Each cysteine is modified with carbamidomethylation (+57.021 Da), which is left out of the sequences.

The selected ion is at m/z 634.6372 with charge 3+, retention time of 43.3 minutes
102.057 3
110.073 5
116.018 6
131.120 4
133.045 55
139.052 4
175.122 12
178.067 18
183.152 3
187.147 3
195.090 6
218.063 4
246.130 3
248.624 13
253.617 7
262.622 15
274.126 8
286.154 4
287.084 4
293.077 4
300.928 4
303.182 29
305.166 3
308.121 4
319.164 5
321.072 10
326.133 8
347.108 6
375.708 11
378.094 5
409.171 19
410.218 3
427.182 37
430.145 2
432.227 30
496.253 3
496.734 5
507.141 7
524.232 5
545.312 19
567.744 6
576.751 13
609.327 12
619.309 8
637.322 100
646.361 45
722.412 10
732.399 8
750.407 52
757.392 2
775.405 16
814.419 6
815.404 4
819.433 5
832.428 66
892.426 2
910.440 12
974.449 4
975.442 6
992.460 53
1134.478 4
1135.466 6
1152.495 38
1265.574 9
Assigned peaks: y1 = 175.122 | y2 = 303.182 | y3 = 432.227 | y4 = 545.312 | y5 = 646.361 | y6 = 775.405 | y7 = 832.428 | y8 = 992.460 | y8(2+) = 496.734 | y9 = 1152.495 | y9(2+) = 576.751 | y10 = 1265.574 | b2 = 195.090 | b3 = 326.133 | b4 = 427.182 | b5 = 524.232 | b5(2+) = 262.622 | b6 = 637.322 | b6(2+) = 319.164 | b7 = 750.407 | b7(2+) = 375.708 | b8 = 910.440 | y2-17 = 286.154 | y6-18 = 757.392 | y7-18 = 814.419 | y7-17 = 815.404 | y8-18 = 974.449 | y8-17 = 975.442 | y9-18 = 1134.478 | y9-17 = 1135.466 | y9-18(2+) = 567.744 | b3-18 = 308.121 | b4-18 = 409.171 | b5-18(2+) = 253.617 | b6-18 = 619.309 | b7-18 = 732.399 | b8-18 = 892.426 | a6 = 609.327 | a7 = 722.412 | internal CG = 218.063 | internal IC-28 = 246.130 | internal IC = 274.126 | internal CC-28 = 293.077 | internal CC = 321.072 | internal CGE = 347.108 | internal CCG = 378.094 | internal CCGE = 507.141 | imm. E = 102.057 | imm. H = 110.073 | imm. C(cam) = 133.045
Top candidate: HGMTPIICCGETLEQR
Probability correct: 0.99
Close rivals: none in contention
Modified residues: only the fixed ones | Elemental formula: C77H128N24O26S3 | Theoretical neutral mass: 1900.8594 Da | Backbone bonds with an ion: 14 of 15 | Taxon: Brochothrix thermosphacta | Stretches of unproven order: H1-G2

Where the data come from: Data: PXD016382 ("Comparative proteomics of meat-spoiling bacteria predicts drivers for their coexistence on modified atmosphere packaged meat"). Experimental condition: material: bacterial cells; medium: meat simulation medium; time: exponential growth phase. Proteolytic enzyme: trypsin. Peptides were fragmented with HCD and the spectra were recorded on Q Exactive HF-X.